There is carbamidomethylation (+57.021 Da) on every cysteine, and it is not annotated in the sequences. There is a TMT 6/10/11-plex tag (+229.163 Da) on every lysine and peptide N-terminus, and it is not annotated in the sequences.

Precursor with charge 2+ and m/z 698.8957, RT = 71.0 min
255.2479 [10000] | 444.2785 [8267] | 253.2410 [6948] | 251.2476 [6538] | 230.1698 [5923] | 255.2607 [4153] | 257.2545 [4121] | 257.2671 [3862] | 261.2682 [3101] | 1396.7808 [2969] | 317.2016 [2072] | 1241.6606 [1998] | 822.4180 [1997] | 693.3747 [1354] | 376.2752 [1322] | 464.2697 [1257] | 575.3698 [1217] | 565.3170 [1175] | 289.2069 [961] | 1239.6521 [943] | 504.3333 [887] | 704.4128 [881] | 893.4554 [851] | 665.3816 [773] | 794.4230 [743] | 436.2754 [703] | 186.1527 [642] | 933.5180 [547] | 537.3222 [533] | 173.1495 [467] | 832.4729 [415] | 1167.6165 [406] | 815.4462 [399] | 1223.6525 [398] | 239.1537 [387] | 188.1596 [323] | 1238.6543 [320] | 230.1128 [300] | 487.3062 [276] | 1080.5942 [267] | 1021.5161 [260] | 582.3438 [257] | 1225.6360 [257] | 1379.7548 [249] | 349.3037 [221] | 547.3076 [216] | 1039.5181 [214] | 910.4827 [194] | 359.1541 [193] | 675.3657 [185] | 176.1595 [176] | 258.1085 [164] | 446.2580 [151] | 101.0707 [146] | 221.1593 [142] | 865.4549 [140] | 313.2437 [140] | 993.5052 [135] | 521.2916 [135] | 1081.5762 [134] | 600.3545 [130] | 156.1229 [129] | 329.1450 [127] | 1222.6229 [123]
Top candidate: SFTQEAQK, probability 99%
PTMs: only the fixed ones | Theoretical neutral mass: 1395.7764 Da | Error: +0.3 ppm | Explained intensity: 34% | Bond coverage: 7 of 7 | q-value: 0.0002 | Neutral mass: 1395.777 Da | Order not shown by the fragments: none
Fragment annotation: y(1) 376.2752; y(2) 504.3333; y(3) 575.3698; y(4) 704.4128; y(5) 832.4729; y(6) 933.5180; y(7) 1080.5942; b(1) 317.2016; b(2) 464.2697; b(3) 565.3170; b(4) 693.3747; b(5) 822.4180; b(6) 893.4554; b(7) 1021.5161; y(2)-NH3 487.3062; y(5)-NH3 815.4462; b(2)-H2O 446.2580; b(3)-H2O 547.3076; b(4)-H2O 675.3657; a(1) 289.2069; a(2) 436.2754; a(3) 537.3222; a(4) 665.3816; a(5) 794.4230; a(6) 865.4549; precursor 1396.7808; int(QEA) 329.1450; int(TQE) 359.1541; imm. Q 101.0707; tag ion 230.1698

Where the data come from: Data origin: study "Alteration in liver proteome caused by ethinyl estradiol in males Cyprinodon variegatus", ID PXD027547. The sample material stems from Cyprinodon variegatus. Recorded for this sample: run type: fraction series; material: liver; sex: male; TMT mix: 5 ethinyl estradiol 100 ng/L pools and 5 solvent control (DMSO) pools; time: 7 days exposure. Peptides were generated by digestion with trypsin. These spectra were measured on LTQ Orbitrap Elite.